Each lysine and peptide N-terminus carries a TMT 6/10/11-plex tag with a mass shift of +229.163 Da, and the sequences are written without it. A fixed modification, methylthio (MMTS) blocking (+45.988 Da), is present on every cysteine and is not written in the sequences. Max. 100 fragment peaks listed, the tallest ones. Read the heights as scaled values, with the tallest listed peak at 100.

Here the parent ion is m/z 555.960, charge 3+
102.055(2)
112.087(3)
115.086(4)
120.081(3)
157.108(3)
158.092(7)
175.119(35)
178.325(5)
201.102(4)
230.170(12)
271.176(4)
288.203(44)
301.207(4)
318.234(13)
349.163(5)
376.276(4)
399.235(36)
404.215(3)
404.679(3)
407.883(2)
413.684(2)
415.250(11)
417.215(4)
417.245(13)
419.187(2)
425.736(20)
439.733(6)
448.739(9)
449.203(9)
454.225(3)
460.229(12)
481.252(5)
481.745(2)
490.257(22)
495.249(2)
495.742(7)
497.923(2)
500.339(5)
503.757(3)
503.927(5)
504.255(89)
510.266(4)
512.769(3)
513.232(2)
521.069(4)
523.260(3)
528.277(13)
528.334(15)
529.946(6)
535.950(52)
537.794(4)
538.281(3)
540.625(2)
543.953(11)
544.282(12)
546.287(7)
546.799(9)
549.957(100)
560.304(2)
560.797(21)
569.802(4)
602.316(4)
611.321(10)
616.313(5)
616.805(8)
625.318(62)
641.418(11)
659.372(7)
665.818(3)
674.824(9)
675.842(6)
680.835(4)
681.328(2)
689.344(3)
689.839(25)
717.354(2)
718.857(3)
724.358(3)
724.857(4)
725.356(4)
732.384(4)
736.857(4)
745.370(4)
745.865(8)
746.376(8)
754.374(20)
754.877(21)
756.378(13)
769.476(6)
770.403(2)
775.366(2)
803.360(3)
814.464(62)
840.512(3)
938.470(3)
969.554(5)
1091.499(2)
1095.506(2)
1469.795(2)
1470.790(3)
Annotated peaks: 175.119 y1; 288.203 y2; 417.245 y3; 546.287 y4; 659.372 y5; 413.684 y6^2+; 449.203 y7^2+; 513.232 y8^2+; 301.207 b1; 415.250 b2; 528.334 b3; 641.418 b4; 769.476 b5; 840.512 b6; 157.108 y1-H2O; 158.092 y1-NH3; 271.176 y2-NH3; 399.235 y3-H2O; 528.277 y4-H2O; 404.679 y6-H2O^2+; 674.824 y11-NH3^2+; 500.339 a3; 549.957 precursor-H2O^3+; 102.055 immonium E; 112.087 immonium R-NH3; 230.170 intact tag
Rank 1: ANLLQAEIEELR plus a calcium ion in place of two protons (+37.947 Da), site not determined
Probability correct: 0.90

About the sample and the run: The sample originates from Mus musculus. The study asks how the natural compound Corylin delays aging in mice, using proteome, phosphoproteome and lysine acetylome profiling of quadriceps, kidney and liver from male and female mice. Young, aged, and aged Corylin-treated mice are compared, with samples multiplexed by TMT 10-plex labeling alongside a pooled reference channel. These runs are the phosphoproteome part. Sample details: strain: C57BL/6J; material: quadriceps muscle; extract: TiO2 phosphopeptide enrichment (acetyl-lysine flow-through); sex: female; mixed groups: young, aged, aged + Corylin, pooled reference. Cleaved with trypsin. Spectra were acquired on Orbitrap Fusion Lumos.